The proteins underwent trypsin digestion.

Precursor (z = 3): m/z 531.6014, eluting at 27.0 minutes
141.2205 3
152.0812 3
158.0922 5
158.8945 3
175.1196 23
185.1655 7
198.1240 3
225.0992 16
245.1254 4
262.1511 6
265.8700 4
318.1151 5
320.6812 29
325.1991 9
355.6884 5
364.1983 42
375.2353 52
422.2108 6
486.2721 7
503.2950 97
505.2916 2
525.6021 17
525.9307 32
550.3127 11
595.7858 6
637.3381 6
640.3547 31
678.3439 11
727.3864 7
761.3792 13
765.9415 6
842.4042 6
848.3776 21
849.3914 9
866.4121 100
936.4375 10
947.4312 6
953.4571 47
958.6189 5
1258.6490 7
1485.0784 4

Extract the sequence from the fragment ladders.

Neutral mass 1591.782 Da (precursor m/z 531.6014, 3+).

The y series is read from the C-terminus and starts from water plus a proton (19.018):
y1 175.1196: +156.1018 = R
y2 262.1511: +87.0315 = S
y3 375.2353: +113.0842 = L/I
y4 503.2950: +128.0597 = Q
y5 640.3547: +137.0597 = H
y6 727.3864: +87.0317 = S
y7 842.4042: +115.0178 = D
Taking the last y ion from MH+ leaves 750.39 = an unassigned stretch

b series from the N-terminal end, starting value H+ (1.007):
b? 325.1991: +324.1918 = an unassigned stretch
b? 550.3127: +225.1136 = possibly P + Q (order not shown)
b? 637.3381: +87.0254 = S
b? 866.4121: +229.0740 = possibly D + N (order not shown)
b? 953.4571: +87.0450 = S

From b 637.3381, y 842.4042 and the neutral mass: 114.05 = N

From these steps alone: {324.1918}{225.1136}SNDSHQLSR. L is written for L/I.

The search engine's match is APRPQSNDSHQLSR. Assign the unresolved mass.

Gap 324.1918 -> APR (324.191)
Gap 225.1136 -> PQ (225.111)
Calculated mass 1591.782 Da; observed 1591.782 Da.

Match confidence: near certain, 99%
Peak labels: 158.09: y1-NH3; 175.12: y1; 225.10: int. SH; 245.13: y2-NH3; 262.15: y2; 320.68: y5++; 325.20: b3; 355.69: y6-NH3++; 364.20: y6++; 375.24: y3; 486.27: y4-NH3; 503.30: y4; 525.60: precursor-H2O+++; 525.93: precursor-NH3+++; 550.31: b5; 637.34: b6; 640.35: y5; 727.39: y6; 761.38: y13++; 842.40: y7; 849.39: b8-NH3; 866.41: b8; 953.46: b9